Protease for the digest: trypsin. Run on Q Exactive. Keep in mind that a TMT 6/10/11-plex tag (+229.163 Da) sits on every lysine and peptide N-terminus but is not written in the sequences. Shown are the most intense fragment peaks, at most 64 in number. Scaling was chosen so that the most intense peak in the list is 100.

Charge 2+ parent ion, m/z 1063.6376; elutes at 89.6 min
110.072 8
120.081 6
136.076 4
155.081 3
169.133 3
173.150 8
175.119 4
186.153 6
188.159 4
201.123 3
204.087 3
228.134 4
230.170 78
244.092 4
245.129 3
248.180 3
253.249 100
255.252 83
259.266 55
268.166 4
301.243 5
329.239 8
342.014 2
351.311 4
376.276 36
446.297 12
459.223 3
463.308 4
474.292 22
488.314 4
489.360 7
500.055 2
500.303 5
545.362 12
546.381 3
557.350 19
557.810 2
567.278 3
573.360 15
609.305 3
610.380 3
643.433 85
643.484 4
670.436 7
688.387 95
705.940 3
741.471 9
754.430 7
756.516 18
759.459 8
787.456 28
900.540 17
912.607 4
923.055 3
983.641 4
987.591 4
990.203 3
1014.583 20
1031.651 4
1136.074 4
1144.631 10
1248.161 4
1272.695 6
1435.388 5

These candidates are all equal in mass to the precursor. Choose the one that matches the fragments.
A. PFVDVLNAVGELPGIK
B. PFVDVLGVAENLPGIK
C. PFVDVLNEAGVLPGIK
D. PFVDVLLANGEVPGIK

PFVDVLNEAGVLPGIK, candidate C.

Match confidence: very strong, 99%
Fragment ions: 376.28 [y1]; 489.36 [y2]; 546.38 [y3]; 643.43 [y4]; 756.52 [y5]; 912.61 [y7]; 983.64 [y8]; 474.29 [b2]; 573.36 [b3]; 688.39 [b4]; 787.46 [b5]; 900.54 [b6]; 1014.58 [b7]; 446.30 [a2]; 545.36 [a3]; 759.46 [a5]; 155.08 [internal-PG]; 228.13 [internal-LN]; 244.09 [internal-NE]; 268.17 [internal-LPG]; 120.08 [imm(F)]; 230.17 [intact tag]